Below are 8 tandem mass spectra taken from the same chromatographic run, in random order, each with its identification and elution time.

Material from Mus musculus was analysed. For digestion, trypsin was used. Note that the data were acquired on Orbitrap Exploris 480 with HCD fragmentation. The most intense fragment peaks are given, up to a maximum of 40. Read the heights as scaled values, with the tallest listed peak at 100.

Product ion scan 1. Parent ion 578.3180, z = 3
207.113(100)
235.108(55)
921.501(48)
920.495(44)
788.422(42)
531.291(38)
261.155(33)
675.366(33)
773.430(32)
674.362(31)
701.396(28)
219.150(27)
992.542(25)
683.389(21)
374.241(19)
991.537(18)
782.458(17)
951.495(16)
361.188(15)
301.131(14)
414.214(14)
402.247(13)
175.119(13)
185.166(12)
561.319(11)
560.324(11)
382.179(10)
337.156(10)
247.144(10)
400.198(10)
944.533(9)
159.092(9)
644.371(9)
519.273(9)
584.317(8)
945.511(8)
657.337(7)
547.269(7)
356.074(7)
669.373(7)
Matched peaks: 175.119 [y1 +R], 402.247 [y3 +NI], 531.291 [y4 +E], 644.371 [y5 +L], 701.396 [y6 +G], 788.422 [y7 +S], 951.495 [y8 +Y], 584.317 [b5], 683.389 [b6 +V], 782.458 [b7 +V], 945.511 [b8 +Y], 400.198 [HYV internal], 414.214 [LHY internal]
Proposed sequence: LGLHYVVYSGLENIR
P(correct): 99%
Likely co-fragmented peptide: YAFVNWINK [z=2] - 235.108 [b2], 261.155 [y2], 374.241 [y3], 382.179 [b3], 560.324 [y4], 674.362 [y5], 773.430 [y6], 920.495 [y7], 991.537 [y8]
RT (min): 98.6

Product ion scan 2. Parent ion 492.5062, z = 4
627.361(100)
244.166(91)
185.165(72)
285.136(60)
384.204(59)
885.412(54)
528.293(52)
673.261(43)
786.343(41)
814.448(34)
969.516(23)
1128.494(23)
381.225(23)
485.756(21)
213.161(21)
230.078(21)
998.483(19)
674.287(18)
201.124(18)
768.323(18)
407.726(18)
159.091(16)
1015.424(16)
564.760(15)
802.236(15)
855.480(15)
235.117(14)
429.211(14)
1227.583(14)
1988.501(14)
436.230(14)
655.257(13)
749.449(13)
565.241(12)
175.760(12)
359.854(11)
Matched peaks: 244.166 [y2 +PK], 381.225 [y3 +H], 528.293 [y4 +F], 627.361 [y5 +V], 855.480 [y7 +DL], 969.516 [y8 +N], 213.161 [b2 +VL], 885.412 [b8], 998.483 [b9 +I], 185.165 [a2], 230.078 [ND internal], 235.117 [HP internal], 285.136 [FH internal], 384.204 [VFH internal]
Proposed sequence: VLEGHSDFINDLVFHPK
P(correct): 99%
RT (min): 100.2

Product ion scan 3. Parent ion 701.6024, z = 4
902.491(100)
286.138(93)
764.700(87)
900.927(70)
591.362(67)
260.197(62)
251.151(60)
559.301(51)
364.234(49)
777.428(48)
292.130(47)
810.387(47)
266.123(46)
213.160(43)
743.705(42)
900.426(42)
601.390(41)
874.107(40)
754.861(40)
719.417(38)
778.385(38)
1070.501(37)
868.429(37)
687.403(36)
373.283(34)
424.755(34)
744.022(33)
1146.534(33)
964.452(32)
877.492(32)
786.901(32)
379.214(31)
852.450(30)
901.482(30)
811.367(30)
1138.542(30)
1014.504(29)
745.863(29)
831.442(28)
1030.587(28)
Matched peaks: 260.197 [y2 +LK], 373.283 [y3 +L], 601.390 [y5 +LD], 831.442 [y7 +DD], 902.491 [y8 +A], 1030.587 [y9 +K], 559.301 [y10(2+) +S], 754.861 [y13(2+) +EM(+15.99)D], 900.426 [y15(2+) +YQ], 964.452 [y16(2+) +Q], 1146.534 [y19(2+) +HQV], 764.700 [y19(3+)], 286.138 [b3 +GEV], 777.428 [b7], 745.863 [y13-H2O(2+)], 810.387 [y14-NH3(2+)], 213.160 [VL internal], 251.151 [IH internal], 266.123 [HQ internal], 292.130 [QY internal], 364.234 [LIH internal], 900.927 [y15(2+) 13C]
Proposed sequence: GEVLIHQVQYQEM(+15.99)DSKADDLDLLK
P(correct): 99%
RT (min): 89.7

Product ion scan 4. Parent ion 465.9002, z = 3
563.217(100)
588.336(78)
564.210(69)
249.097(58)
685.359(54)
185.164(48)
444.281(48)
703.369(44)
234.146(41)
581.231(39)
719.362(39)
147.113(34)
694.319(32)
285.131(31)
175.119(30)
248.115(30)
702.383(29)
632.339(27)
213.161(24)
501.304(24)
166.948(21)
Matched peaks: 147.113 [y1 +K], 234.146 [y2 +S], 444.281 [y4 +PL], 501.304 [y5 +G], 588.336 [y6 +S], 702.383 [y7 +N], 581.231 [b5], 694.319 [b6 +L], 685.359 [y7-NH3], 248.115 [b2-H2O], 249.097 [b2-NH3], 563.217 [b5-H2O], 564.210 [b5-NH3]
Proposed sequence: QHAEDLNSGPLSK
P(correct): 99%
RT (min): 39.5

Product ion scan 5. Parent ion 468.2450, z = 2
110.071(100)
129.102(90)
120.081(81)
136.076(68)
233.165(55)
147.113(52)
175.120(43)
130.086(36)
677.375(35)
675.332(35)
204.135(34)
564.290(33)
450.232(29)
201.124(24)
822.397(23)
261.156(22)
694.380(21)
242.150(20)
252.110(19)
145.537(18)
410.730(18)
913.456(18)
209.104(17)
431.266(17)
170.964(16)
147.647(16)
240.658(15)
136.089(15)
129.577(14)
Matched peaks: 147.113 [y1 +K], 431.266 [y4 +VAN], 822.397 [y7 +FED], 261.156 [b2 +LF], 675.332 [b6], 129.102 [y1-H2O], 130.086 [y1-NH3], 233.165 [a2], 120.081 [immonium F]
Proposed sequence: LFEDVANK
P(correct): 99%
RT (min): 52.0

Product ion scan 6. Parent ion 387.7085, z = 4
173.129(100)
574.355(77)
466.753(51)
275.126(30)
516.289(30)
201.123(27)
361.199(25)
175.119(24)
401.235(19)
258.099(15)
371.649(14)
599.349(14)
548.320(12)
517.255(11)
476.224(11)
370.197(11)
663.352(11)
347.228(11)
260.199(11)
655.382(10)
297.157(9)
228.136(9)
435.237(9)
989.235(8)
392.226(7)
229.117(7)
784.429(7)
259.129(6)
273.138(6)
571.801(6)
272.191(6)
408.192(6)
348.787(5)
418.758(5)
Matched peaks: 175.119 [y1 +R], 272.191 [y4(2+) +LVR], 401.235 [y6(2+) +EE], 466.753 [y7(2+) +M], 516.289 [y8(2+) +V], 275.126 [b2 +HH], 517.255 [b4 +LE], 259.129 [b4(2+)], 655.382 [y5-NH3], 784.429 [y6-NH3], 392.226 [y6-H2O(2+)], 571.801 [y9-H2O(2+)], 370.197 [b3-H2O]
Proposed sequence: HHLEVMEELVRR
P(correct): 99%
RT (min): 66.6

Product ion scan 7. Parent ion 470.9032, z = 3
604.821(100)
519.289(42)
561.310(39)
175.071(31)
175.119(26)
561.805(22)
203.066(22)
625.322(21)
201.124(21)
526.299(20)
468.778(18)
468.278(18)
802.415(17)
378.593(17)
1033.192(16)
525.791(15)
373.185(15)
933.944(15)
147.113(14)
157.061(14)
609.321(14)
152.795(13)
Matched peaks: 175.119 [y1 +R], 519.289 [y5], 468.278 [y8(2+) +RFL], 525.791 [y9(2+) +D], 561.310 [y10(2+) +A], 604.821 [y11(2+) +S], 203.066 [b2 +DS], 175.071 [a2], 201.124 [LS internal], 468.778 [y8(2+) 13C]
Proposed sequence: DSSADRFLSSLGR
P(correct): 99%
RT (min): 86.4

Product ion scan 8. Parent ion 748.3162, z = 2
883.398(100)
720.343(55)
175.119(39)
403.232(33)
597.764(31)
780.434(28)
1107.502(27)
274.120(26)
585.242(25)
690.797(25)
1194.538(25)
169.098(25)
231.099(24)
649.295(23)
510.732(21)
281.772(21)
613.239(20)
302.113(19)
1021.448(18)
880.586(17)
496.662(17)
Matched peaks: 175.119 [y1 +R], 403.232 [y3 +LD], 649.295 [y5 +MD], 720.343 [y6 +A], 883.398 [y7 +Y], 510.732 [y8(2+) +H], 1107.502 [y9 +S], 1194.538 [y10 +S], 597.764 [y10(2+)], 690.797 [y11(2+) +W], 302.113 [b2 +DW], 613.239 [b5 +SSH], 274.120 [a2], 585.242 [a5]
Proposed sequence: DWSSHYAMDLDR
P(correct): 99%
RT (min): 76.8